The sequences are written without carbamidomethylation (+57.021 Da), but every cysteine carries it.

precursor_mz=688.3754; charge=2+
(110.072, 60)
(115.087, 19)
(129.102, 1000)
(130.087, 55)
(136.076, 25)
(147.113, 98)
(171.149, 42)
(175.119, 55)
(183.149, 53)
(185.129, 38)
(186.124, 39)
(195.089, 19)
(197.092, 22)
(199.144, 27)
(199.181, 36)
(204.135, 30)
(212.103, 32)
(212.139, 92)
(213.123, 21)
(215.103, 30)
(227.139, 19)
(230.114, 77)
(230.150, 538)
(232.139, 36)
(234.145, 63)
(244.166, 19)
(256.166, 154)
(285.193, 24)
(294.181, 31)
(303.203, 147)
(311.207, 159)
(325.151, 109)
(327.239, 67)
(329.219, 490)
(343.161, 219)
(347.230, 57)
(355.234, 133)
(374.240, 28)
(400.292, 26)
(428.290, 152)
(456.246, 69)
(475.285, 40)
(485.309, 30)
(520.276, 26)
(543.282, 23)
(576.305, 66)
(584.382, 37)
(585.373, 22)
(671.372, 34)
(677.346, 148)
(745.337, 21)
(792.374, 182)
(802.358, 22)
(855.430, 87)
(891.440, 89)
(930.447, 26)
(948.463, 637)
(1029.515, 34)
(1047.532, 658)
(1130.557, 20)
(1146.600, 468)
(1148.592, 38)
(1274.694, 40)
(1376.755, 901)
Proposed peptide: TKVVGVDTTGDGVK
Probability correct: 0.99
Calculated mass: 1374.7355 Da
Intensity explained: 70%
Bond coverage: 10 of 13
Protein's organism: Brachypodium distachyon
Measured neutral mass: 1374.736 Da
Peak assignments: 147.113 (y1), 303.203 (y3), 576.305 (y6), 677.346 (y7), 792.374 (y8), 891.440 (y9), 948.463 (y10), 1047.532 (y11), 1146.600 (y12), 1274.694 (y13), 230.150 (b2), 329.219 (b3), 428.290 (b4), 485.309 (b5), 584.382 (b6), 129.102 (y1-H2O), 130.087 (y1-NH3), 285.193 (y3-H2O), 930.447 (y10-H2O), 1029.515 (y11-H2O), 212.139 (b2-H2O), 213.123 (b2-NH3), 311.207 (b3-H2O), 400.292 (a4), 171.149 (internal VV-CO), 199.144 (internal VV), 215.103 (internal VD), 256.166 (internal VVG), 327.239 (internal KVV), 355.234 (internal VVGV)

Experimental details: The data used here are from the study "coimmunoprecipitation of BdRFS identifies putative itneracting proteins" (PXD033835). Species sampled: Brachypodium distachyon. Conditions of this sample: material: leaf; health: healthy; extract: co-immunoprecipitation eluate, in-gel trypsin digest. Protein digestion was performed with trypsin. The peptides were measured on Q Exactive HF. The peak lists were processed by MaxQuant, which moves fragments of known charge to their 1+ m/z.